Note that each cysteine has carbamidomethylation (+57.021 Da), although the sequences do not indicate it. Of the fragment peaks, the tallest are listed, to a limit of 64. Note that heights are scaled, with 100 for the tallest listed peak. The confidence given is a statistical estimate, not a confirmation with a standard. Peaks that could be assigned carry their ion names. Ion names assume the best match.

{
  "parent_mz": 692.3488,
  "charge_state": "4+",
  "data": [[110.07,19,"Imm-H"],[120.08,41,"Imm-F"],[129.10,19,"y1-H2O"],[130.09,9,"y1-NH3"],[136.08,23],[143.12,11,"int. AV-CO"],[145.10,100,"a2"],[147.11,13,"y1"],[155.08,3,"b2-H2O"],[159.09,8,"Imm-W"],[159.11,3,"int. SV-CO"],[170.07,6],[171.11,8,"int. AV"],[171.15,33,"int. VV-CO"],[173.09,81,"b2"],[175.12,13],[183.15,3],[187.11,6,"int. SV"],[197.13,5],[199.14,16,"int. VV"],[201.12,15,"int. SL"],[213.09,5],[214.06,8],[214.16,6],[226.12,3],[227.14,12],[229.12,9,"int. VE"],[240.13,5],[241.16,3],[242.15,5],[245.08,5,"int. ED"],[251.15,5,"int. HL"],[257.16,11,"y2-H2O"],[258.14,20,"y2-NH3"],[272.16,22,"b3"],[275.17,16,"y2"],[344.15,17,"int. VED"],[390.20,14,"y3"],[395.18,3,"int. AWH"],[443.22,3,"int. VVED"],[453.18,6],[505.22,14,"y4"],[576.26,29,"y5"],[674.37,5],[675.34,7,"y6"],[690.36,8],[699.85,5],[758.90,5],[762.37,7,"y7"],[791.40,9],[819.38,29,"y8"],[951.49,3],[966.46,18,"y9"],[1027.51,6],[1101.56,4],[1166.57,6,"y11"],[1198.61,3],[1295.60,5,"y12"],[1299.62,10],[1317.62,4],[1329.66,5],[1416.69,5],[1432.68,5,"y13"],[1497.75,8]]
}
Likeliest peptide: TAVVEDVAWHLLHESLFGSVADDQK
Posterior probability: 0.99
PTMs: none
Intensity explained: 78%
Neutral mass: 2765.366 Da
Termini: one end was not made by the enzyme

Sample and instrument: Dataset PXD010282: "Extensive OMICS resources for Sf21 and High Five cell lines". The study covers Spodoptera frugiperda and Trichoplusia ni. Recorded for this sample: strain: Sf21; material: cells; extract: tryptic peptides, high pH reversed-phase prefractionated; method: MaxQuant Andromeda peak list, HCD FTMS. Digestion: trypsin. The peak lists were processed by MaxQuant, which moves fragments of known charge to their 1+ m/z.